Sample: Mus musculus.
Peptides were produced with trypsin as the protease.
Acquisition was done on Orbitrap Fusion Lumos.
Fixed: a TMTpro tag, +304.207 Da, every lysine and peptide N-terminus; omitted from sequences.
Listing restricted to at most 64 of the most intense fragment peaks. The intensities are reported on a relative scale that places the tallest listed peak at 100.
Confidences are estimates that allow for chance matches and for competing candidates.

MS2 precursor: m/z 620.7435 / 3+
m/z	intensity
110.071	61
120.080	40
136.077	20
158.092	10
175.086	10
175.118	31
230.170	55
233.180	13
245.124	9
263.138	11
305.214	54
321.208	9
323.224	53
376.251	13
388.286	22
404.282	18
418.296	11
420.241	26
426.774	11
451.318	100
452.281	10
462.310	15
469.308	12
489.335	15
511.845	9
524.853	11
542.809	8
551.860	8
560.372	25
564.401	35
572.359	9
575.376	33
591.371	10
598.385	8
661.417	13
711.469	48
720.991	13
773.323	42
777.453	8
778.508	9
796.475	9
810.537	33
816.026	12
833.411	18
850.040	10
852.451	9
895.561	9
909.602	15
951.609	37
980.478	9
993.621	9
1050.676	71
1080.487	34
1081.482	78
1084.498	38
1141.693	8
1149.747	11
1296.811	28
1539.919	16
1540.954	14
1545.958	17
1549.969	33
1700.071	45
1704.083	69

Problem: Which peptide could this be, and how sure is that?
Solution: DKVVVFLK
Reliability: 99%
Competing matches: none

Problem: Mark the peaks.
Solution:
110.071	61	unknown
120.080	40	imm(F)
136.077	20	unknown
158.092	10	unknown
175.086	10	unknown
175.118	31	unknown
230.170	55	unknown
233.180	13	unknown
245.124	9	unknown
263.138	11	unknown
305.214	54	whole tag
321.208	9	unknown
323.224	53	unknown
376.251	13	unknown
388.286	22	unknown
404.282	18	unknown
418.296	11	unknown
420.241	26	b1
426.774	11	b2 2+
451.318	100	y1
452.281	10	unknown
462.310	15	unknown
469.308	12	unknown
489.335	15	unknown
511.845	9	unknown
524.853	11	unknown
542.809	8	unknown
551.860	8	unknown
560.372	25	unknown
564.401	35	y2
572.359	9	unknown
575.376	33	b5 2+
591.371	10	unknown
598.385	8	unknown
661.417	13	unknown
711.469	48	y3
720.991	13	y7 2+
773.323	42	unknown
777.453	8	unknown
778.508	9	unknown
796.475	9	unknown
810.537	33	y4
816.026	12	unknown
833.411	18	unknown
850.040	10	unknown
852.451	9	unknown
895.561	9	unknown
909.602	15	y5
951.609	37	b3
980.478	9	unknown
993.621	9	unknown
1050.676	71	b4
1080.487	34	unknown
1081.482	78	unknown
1084.498	38	unknown
1141.693	8	unknown
1149.747	11	b5
1296.811	28	b6
1539.919	16	unknown
1540.954	14	unknown
1545.958	17	unknown
1549.969	33	unknown
1700.071	45	unknown
1704.083	69	unknown